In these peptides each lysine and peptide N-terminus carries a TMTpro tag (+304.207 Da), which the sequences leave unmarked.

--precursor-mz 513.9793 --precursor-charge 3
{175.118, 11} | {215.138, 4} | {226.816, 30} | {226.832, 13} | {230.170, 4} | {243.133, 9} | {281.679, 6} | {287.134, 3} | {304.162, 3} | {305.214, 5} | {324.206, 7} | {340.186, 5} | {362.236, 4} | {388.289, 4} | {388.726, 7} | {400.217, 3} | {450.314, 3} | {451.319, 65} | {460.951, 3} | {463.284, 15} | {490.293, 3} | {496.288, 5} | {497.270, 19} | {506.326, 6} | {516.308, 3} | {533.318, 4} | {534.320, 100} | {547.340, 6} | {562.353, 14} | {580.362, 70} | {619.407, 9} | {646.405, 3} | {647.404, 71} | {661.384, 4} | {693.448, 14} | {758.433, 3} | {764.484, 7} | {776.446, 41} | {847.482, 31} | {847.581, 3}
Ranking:
  GTAIEALEK - high
PTMs: only the fixed ones
Chemical formula: C56[13C]14H120N12[15N]4O21
Calculated mass: 1538.9165 Da
Intensity explained: 77%
Cleavages seen: 8 of 8
Order taken from the database: none
Fragment annotation:
451.32	y(1) +K
580.36	y(2) +E
693.45	y(3) +L
764.48	y(4) +A
362.24	b(1) +G
463.28	b(2) +T
534.32	b(3) +A
647.40	b(4) +I
776.45	b(5) +E
847.48	b(6) +A
562.35	y(2)-H2O
281.68	y(2)-H2O++
516.31	b(3)-H2O
758.43	b(5)-H2O
506.33	a(3)
619.41	a(4)
215.14	int(IE-CO)
243.13	int(IE)
305.21	tag ion

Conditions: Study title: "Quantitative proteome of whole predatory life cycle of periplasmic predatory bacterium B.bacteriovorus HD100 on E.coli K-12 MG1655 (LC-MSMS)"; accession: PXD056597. Source organism: Bdellovibrio bacteriovorus HD100. Sample conditions: strain: HD100 and K-12 MG1655; material: cell pellet; genotype: wild type; medium: Ca/HEPES buffer. Digestion: trypsin. The peptides were measured on Orbitrap Fusion Lumos.